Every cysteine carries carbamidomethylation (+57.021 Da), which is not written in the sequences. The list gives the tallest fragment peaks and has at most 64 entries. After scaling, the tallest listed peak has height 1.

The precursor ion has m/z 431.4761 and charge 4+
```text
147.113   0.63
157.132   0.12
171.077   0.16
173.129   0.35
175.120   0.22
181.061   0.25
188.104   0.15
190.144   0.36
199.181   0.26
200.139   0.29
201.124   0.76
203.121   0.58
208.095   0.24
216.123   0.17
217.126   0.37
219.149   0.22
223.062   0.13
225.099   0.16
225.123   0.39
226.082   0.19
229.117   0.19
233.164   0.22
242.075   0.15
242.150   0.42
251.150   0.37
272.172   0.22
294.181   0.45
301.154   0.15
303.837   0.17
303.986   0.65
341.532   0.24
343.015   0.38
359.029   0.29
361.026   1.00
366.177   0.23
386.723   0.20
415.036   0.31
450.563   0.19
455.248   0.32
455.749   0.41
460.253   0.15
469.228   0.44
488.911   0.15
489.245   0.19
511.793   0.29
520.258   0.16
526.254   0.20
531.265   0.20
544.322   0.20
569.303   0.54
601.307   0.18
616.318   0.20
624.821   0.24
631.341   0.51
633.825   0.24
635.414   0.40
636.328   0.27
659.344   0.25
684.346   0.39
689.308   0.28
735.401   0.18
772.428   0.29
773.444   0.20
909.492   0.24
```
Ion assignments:
- 147.113: y1
- 294.181: y2
- 544.322: y4
- 659.344: y5
- 772.428: y6
- 386.723: y6 2+
- 909.492: y7
- 455.248: y7 2+
- 303.837: y7 3+
- 511.793: y8 2+
- 341.532: y8 3+
- 569.303: y9 2+
- 633.825: y10 2+
- 684.346: y11 2+
- 242.150: b2
- 526.254: b13 3+
- 624.821: y10-H2O 2+
- 225.123: b2-NH3
- 366.177: internal-DLH
Putative peptide: LQNTEDLHLDHLFK
Estimated probability: 0.99
Molecular formula: C77H119N21O24; Theoretical neutral mass: 1721.8737 Da; Precursor error: +0.9 ppm; Share of listed intensity explained: 31%; Protein: FYN-binding protein 2 (FYB2, F1MCE3); Protein positions: 467-480; Species: Bos taurus; Residues the ladder does not order: L1-Q2, H11-L12

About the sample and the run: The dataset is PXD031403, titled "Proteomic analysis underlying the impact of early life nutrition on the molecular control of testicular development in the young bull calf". Sampled organism(s): Bos taurus. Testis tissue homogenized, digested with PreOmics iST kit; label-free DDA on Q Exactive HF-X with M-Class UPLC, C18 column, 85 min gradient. Sample conditions: material: testes parenchyma. The digestion used trypsin. For these spectra the fragmentation method was HCD.